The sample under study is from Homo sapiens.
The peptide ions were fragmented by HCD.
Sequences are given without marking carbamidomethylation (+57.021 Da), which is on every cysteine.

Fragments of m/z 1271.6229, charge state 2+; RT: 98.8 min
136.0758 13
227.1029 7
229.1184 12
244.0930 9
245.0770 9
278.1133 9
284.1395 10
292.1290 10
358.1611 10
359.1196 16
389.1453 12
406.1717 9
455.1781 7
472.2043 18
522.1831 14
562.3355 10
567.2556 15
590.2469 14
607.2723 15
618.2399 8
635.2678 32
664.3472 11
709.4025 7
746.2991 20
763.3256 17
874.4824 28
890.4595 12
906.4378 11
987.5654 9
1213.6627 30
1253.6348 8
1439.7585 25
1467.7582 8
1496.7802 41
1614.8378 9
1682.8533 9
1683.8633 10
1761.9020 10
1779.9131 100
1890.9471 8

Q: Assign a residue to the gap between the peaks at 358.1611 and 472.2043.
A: A difference of 114.0432 is observed; it matches asparagine (N), residue mass 114.0429.

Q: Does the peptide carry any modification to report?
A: No, none.

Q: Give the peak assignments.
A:
| m/z | ion |
|---|---|
| 664.3472 | y5 |
| 874.4824 | y7 +PL |
| 987.5654 | y8 +L |
| 1213.6627 | y10 +PE |
| 1439.7585 | y12 +PE |
| 1496.7802 | y13 +G |
| 1682.8533 | y14 +W |
| 1779.9131 | y15 +P |
| 890.4595 | y15++ |
| 229.1184 | b2 +LD |
| 358.1611 | b3 +E |
| 472.2043 | b4 +N |
| 635.2678 | b5 +Y |
| 763.3256 | b6 +Q |
| 1761.9020 | y15-H2O |
| 1890.9471 | y16-NH3 |
| 455.1781 | b4-NH3 |
| 618.2399 | b5-NH3 |
| 746.2991 | b6-NH3 |
| 607.2723 | a5 |
| 227.1029 | int PE |
| 244.0930 | int EN |
| 245.0770 | int DE |
| 278.1133 | int NY |
| 284.1395 | int PW |
| 292.1290 | int YQ |
| 359.1196 | int DEN |
| 406.1717 | int NYQ |
| 522.1831 | int DENY |
| 562.3355 | int PLHTL |
| 567.2556 | int PWGPE |
| 709.4025 | int PLHTLF |
| 136.0758 | imm Y |
| 1683.8633 | y14 iso1 |

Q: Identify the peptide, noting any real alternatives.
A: LDENYQPWGPEPELPLHTLFF
ID confidence: 0.99

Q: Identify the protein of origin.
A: Lactoperoxidase (LPO, P22079), residues 478 to 498.